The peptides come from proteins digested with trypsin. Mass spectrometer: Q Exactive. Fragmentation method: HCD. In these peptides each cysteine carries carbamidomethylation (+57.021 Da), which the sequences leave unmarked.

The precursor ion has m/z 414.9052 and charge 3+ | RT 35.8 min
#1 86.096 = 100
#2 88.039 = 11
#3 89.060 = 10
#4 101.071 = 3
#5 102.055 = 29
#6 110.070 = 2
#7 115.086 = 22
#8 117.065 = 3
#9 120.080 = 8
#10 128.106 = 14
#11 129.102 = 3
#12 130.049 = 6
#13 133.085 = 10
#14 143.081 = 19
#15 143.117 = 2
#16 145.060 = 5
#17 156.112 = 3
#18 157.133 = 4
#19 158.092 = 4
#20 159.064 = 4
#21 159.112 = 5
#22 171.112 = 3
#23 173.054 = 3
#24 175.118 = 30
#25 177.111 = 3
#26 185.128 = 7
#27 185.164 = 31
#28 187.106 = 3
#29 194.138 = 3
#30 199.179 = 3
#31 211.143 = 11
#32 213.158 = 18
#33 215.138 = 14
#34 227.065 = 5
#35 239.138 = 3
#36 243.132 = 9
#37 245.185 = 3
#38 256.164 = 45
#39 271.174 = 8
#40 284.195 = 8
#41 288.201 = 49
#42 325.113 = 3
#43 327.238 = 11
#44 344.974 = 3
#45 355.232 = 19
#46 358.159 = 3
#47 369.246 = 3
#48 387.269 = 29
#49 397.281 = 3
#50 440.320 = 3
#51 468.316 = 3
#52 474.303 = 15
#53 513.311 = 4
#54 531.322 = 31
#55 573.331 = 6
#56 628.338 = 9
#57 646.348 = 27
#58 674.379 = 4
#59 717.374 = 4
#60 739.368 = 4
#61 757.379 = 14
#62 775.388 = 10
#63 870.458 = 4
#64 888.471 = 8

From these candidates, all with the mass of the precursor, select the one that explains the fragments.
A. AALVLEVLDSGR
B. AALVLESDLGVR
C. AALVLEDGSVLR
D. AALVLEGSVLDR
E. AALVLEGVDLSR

AALVLEDGSVLR, choice C. How many b and y ions does each candidate match? 8 for A, 8 for B, 13 for C, 8 for D and 8 for E.

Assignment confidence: 0.99
Peaks accounted for: y1 +R = 175.118, y2 +L = 288.201, y3 +V = 387.269, y3²⁺ = 194.138, y4 +S = 474.303, y5 +G = 531.322, y6 +D = 646.348, y7 +E = 775.388, y8 +L = 888.471, b2 +AA = 143.081, b3 +L = 256.164, b4 +V = 355.232, b5 +L = 468.316, y1-NH3 = 158.092, y2-NH3 = 271.174, y5-H2O = 513.311, y6-H2O = 628.338, y7-H2O = 757.379, y8-H2O = 870.458, a2 = 115.086, a4 = 327.238, a5 = 440.320, internal GS-CO = 117.065, internal GS = 145.060, internal AL-CO = 157.133, internal SV-CO = 159.112, internal DG = 173.054, internal AL = 185.128, internal LV-CO = 185.164, internal SV = 187.106, internal LV = 213.158, internal LE-CO = 215.138, internal LE = 243.132, internal ALV = 284.195, internal LED = 358.159, internal ALVL = 397.281, immonium L/I = 86.096, immonium D = 88.039, immonium E = 102.055